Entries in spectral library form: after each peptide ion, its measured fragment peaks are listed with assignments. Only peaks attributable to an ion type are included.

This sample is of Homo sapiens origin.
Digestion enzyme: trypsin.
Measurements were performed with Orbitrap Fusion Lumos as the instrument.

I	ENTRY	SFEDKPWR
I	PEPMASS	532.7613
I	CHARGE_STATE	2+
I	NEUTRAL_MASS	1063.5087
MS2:
120.08 | 7.5 "imm. F"
175.12 | 12.9 "y1"
207.11 | 100.0 "a2"
235.11 | 28.0 "b2"
244.13 | 5.6 "internal-DK"
361.20 | 6.9 "y2"
364.15 | 6.4 "b3"
406.71 | 16.7 "y6-H2O²⁺"
415.71 | 11.5 "y6²⁺"
458.25 | 47.8 "y3"
479.18 | 5.7 "b4"
489.25 | 23.7 "y7²⁺"
586.35 | 35.8 "y4"
701.38 | 34.2 "y5"
830.42 | 48.4 "y6"
Certainty: 0.99

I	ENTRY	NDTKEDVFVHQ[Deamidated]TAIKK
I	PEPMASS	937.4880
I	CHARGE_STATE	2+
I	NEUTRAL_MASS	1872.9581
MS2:
110.07 | 26.3 "imm. H"
129.10 | 100.0 "y1-H2O"
275.21 | 65.8 "y2"
388.29 | 20.3 "y3"
822.96 | 23.7 "y14²⁺"
826.49 | 41.6 "y7"
864.44 | 26.4 "b15²⁺"
880.47 | 25.9 "y15²⁺"
925.55 | 26.0 "y8"
928.49 | 54.5 "p-H2O²⁺"
1072.62 | 73.0 "y9"
1171.69 | 26.7 "y10"
1286.72 | 50.6 "y11"
1415.75 | 50.5 "y12"
Certainty: 0.95

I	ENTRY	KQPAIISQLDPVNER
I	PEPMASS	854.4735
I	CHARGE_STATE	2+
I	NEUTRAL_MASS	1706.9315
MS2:
101.07 | 3.7 "imm. Q"
169.10 | 11.4 "internal-PA"
239.15 | 24.7 "b2-H2O"
240.13 | 24.1 "b2-NH3"
257.16 | 15.0 "b2"
282.18 | 25.1 "internal-PAI"
395.26 | 5.3 "internal-PAII"
538.34 | 5.8 "b5"
597.30 | 4.3 "y5-NH3"
614.33 | 100.0 "y5"
651.42 | 5.8 "b6"
726.40 | 17.1 "y13²⁺"
729.36 | 7.7 "y6"
781.42 | 5.4 "y14-H2O²⁺"
842.44 | 9.6 "y7"
970.49 | 9.2 "y8"
1057.53 | 43.7 "y9"
1094.62 | 9.2 "b10"
1170.61 | 38.5 "y10"
1283.69 | 9.2 "y11"
1451.79 | 93.3 "y13"
Certainty: 0.99